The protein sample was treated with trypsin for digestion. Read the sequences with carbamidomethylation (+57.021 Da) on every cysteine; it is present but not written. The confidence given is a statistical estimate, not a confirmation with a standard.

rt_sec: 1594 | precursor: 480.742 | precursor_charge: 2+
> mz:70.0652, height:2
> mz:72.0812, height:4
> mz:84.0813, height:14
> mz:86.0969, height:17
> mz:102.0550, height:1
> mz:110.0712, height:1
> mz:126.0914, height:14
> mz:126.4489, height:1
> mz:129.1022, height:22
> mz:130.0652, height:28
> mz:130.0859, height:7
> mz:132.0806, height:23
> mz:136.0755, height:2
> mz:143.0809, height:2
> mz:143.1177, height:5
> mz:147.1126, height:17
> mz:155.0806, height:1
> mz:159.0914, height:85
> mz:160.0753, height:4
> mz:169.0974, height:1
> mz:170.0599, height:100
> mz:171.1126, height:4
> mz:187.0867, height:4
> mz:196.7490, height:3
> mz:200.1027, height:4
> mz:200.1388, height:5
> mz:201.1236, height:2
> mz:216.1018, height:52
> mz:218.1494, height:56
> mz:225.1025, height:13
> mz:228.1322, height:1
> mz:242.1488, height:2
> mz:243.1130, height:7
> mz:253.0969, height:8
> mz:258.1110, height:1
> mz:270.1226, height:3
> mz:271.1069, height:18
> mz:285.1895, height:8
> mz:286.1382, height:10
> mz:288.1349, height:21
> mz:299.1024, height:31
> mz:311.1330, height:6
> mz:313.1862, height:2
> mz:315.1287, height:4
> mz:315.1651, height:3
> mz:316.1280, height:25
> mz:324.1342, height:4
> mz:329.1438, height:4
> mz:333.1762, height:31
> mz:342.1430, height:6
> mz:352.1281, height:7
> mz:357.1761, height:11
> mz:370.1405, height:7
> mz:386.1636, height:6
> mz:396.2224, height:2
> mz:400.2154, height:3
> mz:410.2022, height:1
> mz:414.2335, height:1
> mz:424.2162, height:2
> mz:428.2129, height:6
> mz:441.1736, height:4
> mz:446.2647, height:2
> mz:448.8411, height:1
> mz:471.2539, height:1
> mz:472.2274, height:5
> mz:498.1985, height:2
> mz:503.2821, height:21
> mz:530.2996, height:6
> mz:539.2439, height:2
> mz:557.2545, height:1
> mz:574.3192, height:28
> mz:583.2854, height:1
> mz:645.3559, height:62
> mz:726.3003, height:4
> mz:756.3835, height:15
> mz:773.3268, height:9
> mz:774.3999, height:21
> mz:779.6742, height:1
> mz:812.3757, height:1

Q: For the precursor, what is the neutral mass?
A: Take the m/z, subtract 1.00728, multiply what remains by 2, and you get 959.469 Da.

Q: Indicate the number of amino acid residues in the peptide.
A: The peptide is 9 residues long.

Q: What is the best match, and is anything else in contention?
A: WEAAGIDAK
Assignment confidence: 99%

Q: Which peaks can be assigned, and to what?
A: 147.1126 [y1], 218.1494 [y2], 333.1762 [y3], 446.2647 [y4], 503.2821 [y5], 574.3192 [y6], 645.3559 [y7], 774.3999 [y8], 316.1280 [b2], 129.1022 [y1-18], 130.0859 [y1-17], 200.1388 [y2-18], 201.1236 [y2-17], 315.1651 [y3-18], 756.3835 [y8-18], 288.1349 [a2], 472.2274 [prec-17(2+)], 143.0809 [internal AA], 143.1177 [internal GI-28], 171.1126 [internal GI], 200.1027 [internal AAG], 242.1488 [internal AGI], 286.1382 [internal GID], 313.1862 [internal AAGI], 329.1438 [internal EAAG], 357.1761 [internal AGID], 84.0813 [imm(K-17)], 86.0969 [imm(L/I)], 102.0550 [imm(E)], 159.0914 [imm(W)]

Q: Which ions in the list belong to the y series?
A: y1, y2, y3, y4, y5, y6, y7 and y8.

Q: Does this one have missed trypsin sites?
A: No.

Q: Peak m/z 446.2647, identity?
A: What appears at m/z 446.2647 is y4, namely the last 4 residues (IDAK), charge 1+.

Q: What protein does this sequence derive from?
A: Large ribosomal subunit protein eL14 domain-containing protein (SMACR_01319, A0A8S8ZUU2), residues 85 to 93.